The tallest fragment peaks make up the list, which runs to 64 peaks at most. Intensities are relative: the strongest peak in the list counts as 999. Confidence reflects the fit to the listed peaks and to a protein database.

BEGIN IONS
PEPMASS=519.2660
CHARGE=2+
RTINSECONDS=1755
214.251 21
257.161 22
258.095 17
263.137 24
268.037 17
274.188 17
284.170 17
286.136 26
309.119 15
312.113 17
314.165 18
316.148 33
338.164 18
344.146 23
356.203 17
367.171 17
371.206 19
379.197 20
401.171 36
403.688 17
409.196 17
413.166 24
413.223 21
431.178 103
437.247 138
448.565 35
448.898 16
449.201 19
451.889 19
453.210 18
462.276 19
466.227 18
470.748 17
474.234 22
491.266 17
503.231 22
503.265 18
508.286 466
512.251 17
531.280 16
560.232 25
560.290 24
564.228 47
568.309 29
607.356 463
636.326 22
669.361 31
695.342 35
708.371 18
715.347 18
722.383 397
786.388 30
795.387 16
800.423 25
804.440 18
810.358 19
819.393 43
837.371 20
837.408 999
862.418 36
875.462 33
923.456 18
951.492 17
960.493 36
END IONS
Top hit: SLDDVAYVR
Confidence: firm
Calculated monoisotopic mass: 1036.5189 Da | Precursor error: -1.4 ppm | Matched intensity: 72% | Cleavages seen: 6 of 8 | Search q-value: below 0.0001 | Source protein: Transcriptional repressor NrdR (nrdR, B8H533) | Protein positions: 118-126 | Organism: Caulobacter vibrioides | Observed mass: 1036.517 Da | Order taken from the database: S1-L2, V8-R9
Peak annotations: 257.161 y2-NH3, 263.137 int. YV, 274.188 y2, 316.148 b3, 344.146 int. LDD, 413.166 b4-H2O, 431.178 b4, 437.247 y3, 449.201 int. DVAY, 491.266 y4-NH3, 508.286 y4, 607.356 y5, 722.383 y6, 819.393 y7-H2O, 837.408 y7

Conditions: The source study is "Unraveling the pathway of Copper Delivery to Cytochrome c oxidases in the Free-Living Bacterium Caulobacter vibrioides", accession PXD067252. The sample comes from Caulobacter vibrioides NA1000. The sample: strain: NA1000; material: whole cells. Peptides were produced with trypsin as the protease. Acquired on timsTOF Pro.